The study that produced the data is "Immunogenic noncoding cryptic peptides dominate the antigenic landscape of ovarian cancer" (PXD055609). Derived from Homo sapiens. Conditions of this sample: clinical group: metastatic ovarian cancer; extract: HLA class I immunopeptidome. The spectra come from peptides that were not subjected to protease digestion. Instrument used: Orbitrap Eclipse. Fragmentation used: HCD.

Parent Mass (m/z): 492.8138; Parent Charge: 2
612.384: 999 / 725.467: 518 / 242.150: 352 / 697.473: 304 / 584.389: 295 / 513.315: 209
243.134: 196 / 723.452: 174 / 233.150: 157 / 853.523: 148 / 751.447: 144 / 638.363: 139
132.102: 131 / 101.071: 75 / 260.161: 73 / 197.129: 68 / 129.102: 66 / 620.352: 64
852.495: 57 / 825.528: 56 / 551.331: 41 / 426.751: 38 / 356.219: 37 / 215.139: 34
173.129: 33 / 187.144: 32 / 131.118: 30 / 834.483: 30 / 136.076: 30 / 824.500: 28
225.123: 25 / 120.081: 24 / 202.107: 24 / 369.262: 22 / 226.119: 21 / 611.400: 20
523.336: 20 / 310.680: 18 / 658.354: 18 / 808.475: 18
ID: RVISGVLQL (near certain)
Modified residues: none | Elemental formula: C44H81N13O12 | Bond coverage: 5 of 8 | From protein: Myosin-9 (MYH9, P35579) | Organism: Homo sapiens | Order taken from the database: R1-I3, S4-G5
Explained peaks: 101.07 imm Q, 132.10 y1, 242.15 y2-H2O, 243.13 y2-NH3, 260.16 y2, 356.22 y3-NH3, 369.26 b3, 513.32 b5, 584.39 a6, 612.38 b6, 697.47 a7, 725.47 b7, 825.53 a8, 853.52 b8